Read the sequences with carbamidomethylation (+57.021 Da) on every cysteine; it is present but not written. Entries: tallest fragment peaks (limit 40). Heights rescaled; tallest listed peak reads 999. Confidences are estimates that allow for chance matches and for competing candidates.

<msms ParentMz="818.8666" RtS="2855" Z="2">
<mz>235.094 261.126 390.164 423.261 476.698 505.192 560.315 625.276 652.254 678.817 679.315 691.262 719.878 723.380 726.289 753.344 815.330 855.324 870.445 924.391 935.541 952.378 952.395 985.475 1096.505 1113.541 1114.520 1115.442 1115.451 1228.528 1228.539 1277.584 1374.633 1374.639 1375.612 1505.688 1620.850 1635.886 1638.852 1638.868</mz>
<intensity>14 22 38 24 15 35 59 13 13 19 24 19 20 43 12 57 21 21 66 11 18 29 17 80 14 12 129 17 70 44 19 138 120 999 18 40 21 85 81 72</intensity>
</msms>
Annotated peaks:
235.094: a2
390.164: internal-PYE
423.261: y3
505.192: b4-H2O
560.315: y4
652.254: b5
678.817: y10-H2O 2+
679.315: y10-NH3 2+
723.380: y5
753.344: y11 2+
815.330: internal-PYEDFY
870.445: y6
985.475: y7
1096.505: y8-H2O
1114.520: y8
1277.584: y9
1374.639: y10
1505.688: y11
Potential peptides:
#1 MMPYEDFYHYLK (99%)
Precursor error: +5.2 ppm | Matched intensity: 70% | Protein match: Aminopeptidase P family protein (D1632_08100, A0A3M7LA11) | Species: Chryseobacterium nematophagum | Precursor neutral mass: 1635.719 Da | Order not fixed by the main ion series: Y10-K12

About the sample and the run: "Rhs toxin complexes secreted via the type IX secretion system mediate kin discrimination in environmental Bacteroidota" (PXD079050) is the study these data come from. The specimen is from Chryseobacterium nematophagum. Sample details: material: culture supernatant (secreted proteins); genotype: wild type; time: overnight culture; extract: TCA precipitation. The proteins were cleaved with trypsin. Acquisition was done on timsTOF HT.